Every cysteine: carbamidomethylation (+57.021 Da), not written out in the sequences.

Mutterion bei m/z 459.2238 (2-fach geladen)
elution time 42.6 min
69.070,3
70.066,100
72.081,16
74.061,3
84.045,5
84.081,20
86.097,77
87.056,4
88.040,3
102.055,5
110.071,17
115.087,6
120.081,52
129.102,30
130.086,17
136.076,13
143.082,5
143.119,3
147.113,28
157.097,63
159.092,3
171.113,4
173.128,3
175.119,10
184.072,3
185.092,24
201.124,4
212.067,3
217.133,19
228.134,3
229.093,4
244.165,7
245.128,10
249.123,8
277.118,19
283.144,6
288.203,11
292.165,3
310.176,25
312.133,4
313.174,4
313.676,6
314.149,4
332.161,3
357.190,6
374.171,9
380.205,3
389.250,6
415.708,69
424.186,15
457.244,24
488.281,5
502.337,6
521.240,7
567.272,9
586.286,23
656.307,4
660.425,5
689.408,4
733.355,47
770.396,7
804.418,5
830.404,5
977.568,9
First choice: SPFEFYK, probability 99%
Modified residues: none; Calculated mass: 916.4331 Da; Precursor mass error: -0.0 ppm; From protein: O-methyltransferase C-terminal domain-containing protein (SMACR_03563, A0A8S9A4Q8); Position in protein: 163-169; Neutral mass: 916.433 Da; Stretches of unproven order: none
Assigned peaks: 70.07 -> imm P; 84.05 -> imm E-H2O; 84.08 -> imm K-NH3; 102.06 -> imm E; 120.08 -> imm F; 129.10 -> y1-H2O; 130.09 -> y1-NH3; 136.08 -> imm Y; 147.11 -> y1; 157.10 -> a2; 185.09 -> b2; 217.13 -> PF-CO internal; 245.13 -> PF internal; 249.12 -> FE-CO internal; 277.12 -> FE internal; 292.17 -> y2-H2O; 310.18 -> y2; 314.15 -> b3-H2O; 332.16 -> b3; 374.17 -> PFE internal; 415.71 -> y6++; 424.19 -> FEF internal; 457.24 -> y3; 521.24 -> PFEF internal; 586.29 -> y4; 733.36 -> y5; 830.40 -> y6

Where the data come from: The sample material stems from Sordaria macrospora. Sample conditions: strain: R19027 (wild type); genotype: wild type; genome: PRJNA391581; material: mycelium; time: 7 days; medium: BMM liquid medium; method: trypsin digestion, pH 8. Enzymatic digestion was performed using trypsin.